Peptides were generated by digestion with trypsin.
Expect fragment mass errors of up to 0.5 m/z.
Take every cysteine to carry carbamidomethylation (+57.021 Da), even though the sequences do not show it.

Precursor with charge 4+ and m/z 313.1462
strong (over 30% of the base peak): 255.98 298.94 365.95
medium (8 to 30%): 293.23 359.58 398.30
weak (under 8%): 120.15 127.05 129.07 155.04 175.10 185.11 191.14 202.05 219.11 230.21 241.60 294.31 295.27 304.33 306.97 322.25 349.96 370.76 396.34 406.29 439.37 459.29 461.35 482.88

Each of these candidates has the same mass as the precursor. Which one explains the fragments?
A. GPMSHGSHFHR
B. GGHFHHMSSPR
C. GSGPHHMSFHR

Choose A, GPMSHGSHFHR.

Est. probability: 99%
Labelled peaks: {"y9^3+": 365.95, "y4^2+": 298.94, "b5^2+": 255.98, "y10^3+": 398.30, "b10^3+": 359.58, "y7^3+": 293.23, "a2": 127.05, "y6^2+": 370.76, "y8^2+": 482.88, "b8^2+": 396.34, "y7^2+": 439.37, "b2": 155.04, "imm. F": 120.15, "y1": 175.10, "y3": 459.29}